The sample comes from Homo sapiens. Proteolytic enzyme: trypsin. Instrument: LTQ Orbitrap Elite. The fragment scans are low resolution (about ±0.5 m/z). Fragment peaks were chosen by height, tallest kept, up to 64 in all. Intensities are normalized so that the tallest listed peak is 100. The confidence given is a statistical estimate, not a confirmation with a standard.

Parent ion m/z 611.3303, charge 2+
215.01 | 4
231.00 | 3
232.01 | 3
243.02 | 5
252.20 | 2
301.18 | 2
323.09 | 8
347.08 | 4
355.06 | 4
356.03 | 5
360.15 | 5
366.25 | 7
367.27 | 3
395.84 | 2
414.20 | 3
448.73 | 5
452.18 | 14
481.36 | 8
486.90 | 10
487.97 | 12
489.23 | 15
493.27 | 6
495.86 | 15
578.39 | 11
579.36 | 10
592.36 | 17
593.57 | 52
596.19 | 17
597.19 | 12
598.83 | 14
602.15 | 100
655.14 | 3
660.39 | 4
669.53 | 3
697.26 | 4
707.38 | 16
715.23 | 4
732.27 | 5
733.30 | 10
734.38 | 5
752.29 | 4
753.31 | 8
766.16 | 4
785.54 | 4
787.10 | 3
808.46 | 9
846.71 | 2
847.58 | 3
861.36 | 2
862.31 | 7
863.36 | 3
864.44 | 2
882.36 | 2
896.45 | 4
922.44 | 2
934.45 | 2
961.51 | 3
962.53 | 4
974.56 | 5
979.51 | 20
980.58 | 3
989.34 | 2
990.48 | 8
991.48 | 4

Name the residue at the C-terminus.
Arginine, i.e. R.

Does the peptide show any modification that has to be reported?
Yes, it bears a heavy SILAC label on R12.

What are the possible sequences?
LEGNTVGVEAAR[Label:13C(6)]
Conf.: 0.99
Lower-ranked matches: -

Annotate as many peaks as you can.
b_2	243.02
y_2	252.20
y_3	323.09
b_4	414.20
y_4	452.18
b_6-H2O	596.19
precursor-H2O²⁺	602.15
y_7	707.38
b_8-H2O	752.29
b_8-NH3	753.31
y_8	808.46
b_9-NH3	882.36
y_9	922.44
y_10-H2O	961.51
y_10-NH3	962.53
y_10	979.51
y_10 13C	980.58